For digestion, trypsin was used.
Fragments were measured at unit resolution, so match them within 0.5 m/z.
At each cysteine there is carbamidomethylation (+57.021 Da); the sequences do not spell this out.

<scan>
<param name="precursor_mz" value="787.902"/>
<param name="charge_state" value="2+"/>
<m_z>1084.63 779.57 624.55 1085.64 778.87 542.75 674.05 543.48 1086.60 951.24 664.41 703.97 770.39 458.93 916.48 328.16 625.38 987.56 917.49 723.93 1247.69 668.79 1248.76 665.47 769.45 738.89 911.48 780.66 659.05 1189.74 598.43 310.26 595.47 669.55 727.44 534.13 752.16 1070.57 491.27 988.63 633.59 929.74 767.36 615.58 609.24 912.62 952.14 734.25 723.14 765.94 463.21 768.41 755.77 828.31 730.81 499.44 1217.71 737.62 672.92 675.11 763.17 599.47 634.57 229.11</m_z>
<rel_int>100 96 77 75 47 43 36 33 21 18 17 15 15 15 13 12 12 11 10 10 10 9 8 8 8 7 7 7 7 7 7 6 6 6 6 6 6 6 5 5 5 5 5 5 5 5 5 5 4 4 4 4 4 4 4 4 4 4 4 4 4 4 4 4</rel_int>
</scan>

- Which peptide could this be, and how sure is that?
  EVVYPAHDTGAFIR
Reliability: 99%

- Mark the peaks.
  229.11: b2, 310.26: b3-18, 328.16: b3, 458.93: y8^2, 463.21: a4, 491.27: b4, 542.75: y10^2, 624.55: y11^2, 664.41: y6, 665.47: y6+i, 674.05: y12^2, 778.87: precursor-18^2, 911.48: b8, 912.62: b8+i, 916.48: y8, 987.56: y9, 988.63: y9+i, 1084.63: y10, 1085.64: y10+i, 1247.69: y11, 1248.76: y11+i

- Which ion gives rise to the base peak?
  It is y10 at m/z 1084.63: the last 10 residues (PAHDTGAFIR), charge 1+.